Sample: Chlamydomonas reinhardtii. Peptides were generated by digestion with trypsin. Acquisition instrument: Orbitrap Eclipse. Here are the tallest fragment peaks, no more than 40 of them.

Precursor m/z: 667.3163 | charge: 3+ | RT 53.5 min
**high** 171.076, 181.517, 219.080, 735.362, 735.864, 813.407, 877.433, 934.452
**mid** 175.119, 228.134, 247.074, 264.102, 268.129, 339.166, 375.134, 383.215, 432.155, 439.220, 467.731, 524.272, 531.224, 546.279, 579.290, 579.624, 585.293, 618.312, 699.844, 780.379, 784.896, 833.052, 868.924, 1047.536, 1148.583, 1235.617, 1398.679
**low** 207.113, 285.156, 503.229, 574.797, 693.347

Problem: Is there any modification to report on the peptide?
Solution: None.

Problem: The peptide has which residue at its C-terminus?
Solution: Arginine, written R.

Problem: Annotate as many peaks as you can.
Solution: y8 (934.452), y7 (877.433), y15++ (813.407), a2 (219.080), y13++ isotope (735.864), y13++ (735.362), y12++ (699.844), b4 (432.155), b2 (247.074), y9 (1047.536), y11 (1235.617), y16-NH3++ (868.924), y14++ (784.896), y16+++ (585.293), y11++ (618.312), y4 (546.279), b3 (375.134), y7++ (439.220), y8++ (467.731), b5 (531.224), y10 (1148.583), y3 (383.215), y12 (1398.679), int(GVA) (228.134), y1 (175.119), y9++ (524.272), y6 (780.379), a5 (503.229), int(QGV) (285.156), y10++ (574.797), y5 (693.347)

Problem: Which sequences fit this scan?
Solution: DMQGVAYSTLGPSFYAHR (high)